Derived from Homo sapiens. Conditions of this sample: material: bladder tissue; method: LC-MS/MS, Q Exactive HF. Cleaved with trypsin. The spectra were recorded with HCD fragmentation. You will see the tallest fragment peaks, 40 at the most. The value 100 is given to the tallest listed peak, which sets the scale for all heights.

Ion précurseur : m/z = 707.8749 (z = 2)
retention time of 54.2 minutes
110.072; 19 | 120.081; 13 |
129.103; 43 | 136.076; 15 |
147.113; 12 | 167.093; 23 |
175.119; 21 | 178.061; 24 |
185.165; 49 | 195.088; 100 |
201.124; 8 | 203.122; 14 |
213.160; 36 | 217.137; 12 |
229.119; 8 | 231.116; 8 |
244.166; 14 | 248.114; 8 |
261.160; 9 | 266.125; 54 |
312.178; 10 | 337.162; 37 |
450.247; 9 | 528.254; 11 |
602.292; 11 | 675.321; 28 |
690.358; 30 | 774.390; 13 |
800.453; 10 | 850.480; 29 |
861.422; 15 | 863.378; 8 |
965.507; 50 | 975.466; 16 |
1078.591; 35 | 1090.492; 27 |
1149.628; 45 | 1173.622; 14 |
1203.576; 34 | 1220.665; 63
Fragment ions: 175.119 [y1 +R] | 850.480 [y7] | 965.507 [y8 +D] | 1078.591 [y9 +I] | 1149.628 [y10 +A] | 1220.665 [y11 +A] | 195.088 [b2 +GH] | 266.125 [b3 +A] | 337.162 [b4 +A] | 450.247 [b5 +I] | 248.114 [b3-18] | 167.093 [a2] | 201.124 [internal-ID-28] | 229.119 [internal-ID] | 110.072 [immonium H] | 136.076 [immonium Y]
Top hit: GHAAIDYTQLGLR (0.99)
PTMs: none
Precursor error: -0.9 ppm
Explained intensity: 53%
Cleavages seen: 6 of 12
Measured neutral mass: 1413.735 Da
Residues the ladder does not order: G1-H2, Y7-L12